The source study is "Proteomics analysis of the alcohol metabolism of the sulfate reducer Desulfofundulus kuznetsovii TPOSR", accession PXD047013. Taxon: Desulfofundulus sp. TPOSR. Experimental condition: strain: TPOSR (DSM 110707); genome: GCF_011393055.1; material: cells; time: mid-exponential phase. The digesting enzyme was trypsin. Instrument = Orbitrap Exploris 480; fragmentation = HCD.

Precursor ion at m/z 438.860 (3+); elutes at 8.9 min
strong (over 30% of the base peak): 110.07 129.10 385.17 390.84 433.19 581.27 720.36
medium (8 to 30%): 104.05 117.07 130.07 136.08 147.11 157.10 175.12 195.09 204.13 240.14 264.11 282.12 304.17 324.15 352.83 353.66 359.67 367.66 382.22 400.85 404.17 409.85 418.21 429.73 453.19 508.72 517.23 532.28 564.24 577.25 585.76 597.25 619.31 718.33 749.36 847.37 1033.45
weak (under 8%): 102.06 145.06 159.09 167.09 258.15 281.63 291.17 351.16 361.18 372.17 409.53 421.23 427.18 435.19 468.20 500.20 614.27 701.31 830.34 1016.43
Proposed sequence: SGHWEHYREN - 99%
Mods: none; Calculated monoisotopic mass: 1313.5537 Da; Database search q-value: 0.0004; Observed mass: 1313.558 Da; Order not fixed by the main ion series: R8-N10
What each peak is:
102.06: immonium E
110.07: immonium H
117.07: a2
136.08: immonium Y
145.06: b2
159.09: immonium W
167.09: internal-GH-CO
195.09: internal-GH
264.11: b3-H2O
282.12: b3
324.15: internal-HW
351.16: y5-NH3++
359.67: y5++
367.66: b6++
390.84: y8+++
409.85: y9+++
418.21: y3
433.19: prec-NH3+++
453.19: internal-HWE
468.20: b4
508.72: y7-NH3++
517.23: y7++
564.24: y4-NH3
577.25: y8-NH3++
581.27: y4
585.76: y8++
597.25: b5
614.27: y9++
701.31: y5-NH3
718.33: y5
830.34: y6-NH3
847.37: y6
1016.43: y7-NH3
1033.45: y7